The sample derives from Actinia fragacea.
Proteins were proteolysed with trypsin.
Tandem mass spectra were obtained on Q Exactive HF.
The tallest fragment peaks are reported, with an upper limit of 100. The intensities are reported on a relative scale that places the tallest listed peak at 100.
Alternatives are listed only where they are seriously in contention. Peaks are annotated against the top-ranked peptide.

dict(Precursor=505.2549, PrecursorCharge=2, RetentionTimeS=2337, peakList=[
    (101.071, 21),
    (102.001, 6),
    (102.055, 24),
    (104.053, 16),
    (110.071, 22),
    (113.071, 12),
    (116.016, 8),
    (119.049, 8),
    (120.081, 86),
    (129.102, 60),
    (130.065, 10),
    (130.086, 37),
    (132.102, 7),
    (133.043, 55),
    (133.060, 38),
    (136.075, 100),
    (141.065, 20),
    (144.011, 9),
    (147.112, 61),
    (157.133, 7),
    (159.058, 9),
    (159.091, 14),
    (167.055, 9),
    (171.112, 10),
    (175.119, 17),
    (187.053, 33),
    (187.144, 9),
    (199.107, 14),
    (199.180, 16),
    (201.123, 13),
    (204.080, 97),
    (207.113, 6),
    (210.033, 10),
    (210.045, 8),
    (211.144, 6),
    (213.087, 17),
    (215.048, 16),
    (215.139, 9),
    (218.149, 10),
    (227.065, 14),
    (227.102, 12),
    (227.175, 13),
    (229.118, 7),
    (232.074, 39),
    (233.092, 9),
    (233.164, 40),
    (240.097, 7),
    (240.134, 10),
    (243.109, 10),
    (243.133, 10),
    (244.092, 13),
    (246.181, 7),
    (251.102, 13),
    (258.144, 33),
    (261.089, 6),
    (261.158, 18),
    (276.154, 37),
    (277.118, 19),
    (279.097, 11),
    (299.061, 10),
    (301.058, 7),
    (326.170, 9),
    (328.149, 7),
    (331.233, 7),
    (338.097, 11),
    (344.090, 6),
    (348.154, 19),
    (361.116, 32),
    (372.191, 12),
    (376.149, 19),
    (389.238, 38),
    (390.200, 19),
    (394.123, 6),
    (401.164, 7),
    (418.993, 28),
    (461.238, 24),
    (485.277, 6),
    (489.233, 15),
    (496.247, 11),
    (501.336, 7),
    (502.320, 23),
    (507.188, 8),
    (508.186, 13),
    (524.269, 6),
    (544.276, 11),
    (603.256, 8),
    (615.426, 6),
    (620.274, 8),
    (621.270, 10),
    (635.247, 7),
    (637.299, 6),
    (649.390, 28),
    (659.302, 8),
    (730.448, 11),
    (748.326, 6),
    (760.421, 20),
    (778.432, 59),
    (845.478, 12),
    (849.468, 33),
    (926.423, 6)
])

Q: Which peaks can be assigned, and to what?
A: [(204.08, "a_2"), (120.08, "imm(F)"), (147.11, "y_1"), (129.10, "y_1-H2O"), (778.43, "y_6"), (133.04, "a_1"), (232.07, "b_2"), (389.24, "y_3"), (130.09, "y_1-NH3"), (276.15, "y_2"), (258.14, "y_2-H2O"), (849.47, "y_7"), (361.12, "b_3"), (649.39, "y_5"), (102.06, "imm(E)"), (461.24, "int. AEFL"), (502.32, "y_4"), (760.42, "y_6-H2O"), (348.15, "int. AEF"), (390.20, "int. EFL"), (508.19, "b_4"), (372.19, "int. EFL-H2O"), (496.25, "precursor-H2O++"), (621.27, "b_5"), (603.26, "b_5-H2O")]

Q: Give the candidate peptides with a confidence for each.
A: C[Carbamidomethyl]AEFLLEK, 0.99

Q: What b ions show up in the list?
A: b2, b3, b4 and b5.